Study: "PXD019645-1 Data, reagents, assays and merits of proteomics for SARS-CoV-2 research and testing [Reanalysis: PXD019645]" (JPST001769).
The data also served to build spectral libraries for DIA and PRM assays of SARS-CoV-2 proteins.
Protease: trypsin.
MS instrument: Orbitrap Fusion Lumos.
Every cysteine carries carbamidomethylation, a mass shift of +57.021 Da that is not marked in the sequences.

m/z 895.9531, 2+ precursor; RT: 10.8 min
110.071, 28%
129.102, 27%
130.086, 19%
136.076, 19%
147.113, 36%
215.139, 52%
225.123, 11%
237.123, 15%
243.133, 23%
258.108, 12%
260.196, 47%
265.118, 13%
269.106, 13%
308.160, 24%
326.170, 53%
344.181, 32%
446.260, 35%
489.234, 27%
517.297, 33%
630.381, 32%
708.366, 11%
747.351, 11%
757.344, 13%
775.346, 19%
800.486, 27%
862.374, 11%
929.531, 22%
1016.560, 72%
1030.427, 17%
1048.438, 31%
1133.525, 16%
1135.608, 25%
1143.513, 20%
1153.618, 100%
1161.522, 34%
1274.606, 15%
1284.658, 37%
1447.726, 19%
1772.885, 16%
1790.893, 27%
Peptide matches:
1) EITYMHSEGILAGELK	99%
Modifications: none
Calculated monoisotopic mass: 1789.8920 Da
Precursor error: -0.2 ppm
Bond coverage: 13 of 15
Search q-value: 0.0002
Marked peaks: 110.07 = immonium H, 129.10 = y1-H2O, 130.09 = y1-NH3, 136.08 = immonium Y, 147.11 = y1, 215.14 = a2, 225.12 = b2-H2O, 237.12 = internal-TY-CO, 243.13 = b2, 258.11 = internal-AGE, 260.20 = y2, 265.12 = internal-TY, 269.11 = internal-MH, 326.17 = b3-H2O, 344.18 = b3, 446.26 = y4, 489.23 = b4-H2O, 517.30 = y5, 630.38 = y6, 747.35 = a6, 775.35 = b6, 800.49 = y8, 862.37 = b7, 929.53 = y9, 1016.56 = y10, 1030.43 = b9-H2O, 1048.44 = b9, 1133.53 = a10, 1135.61 = y11-H2O, 1143.51 = b10-H2O, 1153.62 = y11, 1161.52 = b10, 1274.61 = b11, 1284.66 = y12, 1447.73 = y13, 1790.89 = prec